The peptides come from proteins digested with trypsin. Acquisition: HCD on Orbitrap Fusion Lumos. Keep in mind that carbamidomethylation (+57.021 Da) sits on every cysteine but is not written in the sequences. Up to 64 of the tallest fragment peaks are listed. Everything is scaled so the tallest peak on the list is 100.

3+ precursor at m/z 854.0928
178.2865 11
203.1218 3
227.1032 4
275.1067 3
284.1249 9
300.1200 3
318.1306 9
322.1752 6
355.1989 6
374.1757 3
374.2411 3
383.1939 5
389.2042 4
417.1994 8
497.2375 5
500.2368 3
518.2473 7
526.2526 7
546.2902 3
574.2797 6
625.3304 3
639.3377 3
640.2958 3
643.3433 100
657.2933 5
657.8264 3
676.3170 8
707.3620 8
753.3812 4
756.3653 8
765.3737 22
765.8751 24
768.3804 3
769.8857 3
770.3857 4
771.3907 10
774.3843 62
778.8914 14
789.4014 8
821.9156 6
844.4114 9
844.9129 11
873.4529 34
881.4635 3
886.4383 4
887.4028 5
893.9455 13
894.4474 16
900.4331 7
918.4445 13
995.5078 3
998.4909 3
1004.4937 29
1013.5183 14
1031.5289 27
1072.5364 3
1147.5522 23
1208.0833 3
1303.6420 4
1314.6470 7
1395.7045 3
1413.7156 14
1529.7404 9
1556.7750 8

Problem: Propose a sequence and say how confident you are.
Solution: TTDVTGTIELPEGVE(me)MVMPGDNIK
Estimated confidence: 90%
Lower-ranked matches: none close

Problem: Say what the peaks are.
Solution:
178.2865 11 unassigned
203.1218 3 unassigned
227.1032 4 internal PE
275.1067 3 internal E(me)M
284.1249 9 internal PEG
300.1200 3 b3-18
318.1306 9 b3
322.1752 6 y6^2+
355.1989 6 unassigned
374.1757 3 internal VE(me)M
374.2411 3 y3
383.1939 5 internal PEGV
389.2042 4 a4
417.1994 8 b4
497.2375 5 internal PGDNI
500.2368 3 b5-18
518.2473 7 b5
526.2526 7 internal PEGVE(me)
546.2902 3 y5
574.2797 6 y10^2+
625.3304 3 y6-18
639.3377 3 unassigned
640.2958 3 unassigned
643.3433 100 y6
657.2933 5 internal PEGVE(me)M
657.8264 3 unassigned
676.3170 8 b7
707.3620 8 unassigned
753.3812 4 unassigned
756.3653 8 unassigned
765.3737 22 y14^2+
765.8751 24 y14^2+ 13C
768.3804 3 unassigned
769.8857 3 unassigned
770.3857 4 unassigned
771.3907 10 b8-18
774.3843 62 y7
778.8914 14 unassigned
789.4014 8 b8
821.9156 6 y15^2+
844.4114 9 unassigned
844.9129 11 unassigned
873.4529 34 y8
881.4635 3 unassigned
886.4383 4 y16^2+
887.4028 5 unassigned
893.9455 13 unassigned
894.4474 16 unassigned
900.4331 7 b9-18
918.4445 13 b9
995.5078 3 unassigned
998.4909 3 unassigned
1004.4937 29 y9
1013.5183 14 b10-18
1031.5289 27 b10
1072.5364 3 y20^2+
1147.5522 23 y10
1208.0833 3 unassigned
1303.6420 4 y12
1314.6470 7 b13
1395.7045 3 b14-18
1413.7156 14 b14
1529.7404 9 y14
1556.7750 8 b15

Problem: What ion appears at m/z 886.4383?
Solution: The signal at m/z 886.4383 is annotated y16^2+: the last 16 residues (ELPEGVEMVMPGDNIK), charge 2+.

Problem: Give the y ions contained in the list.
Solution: y3, y5, y6, y7, y8, y9, y10, y12, y14, y15, y16 and y20.

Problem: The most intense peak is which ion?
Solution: Ion: y6. m/z: 643.3433. Corresponds to the last 6 residues (PGDNIK), charge 1+.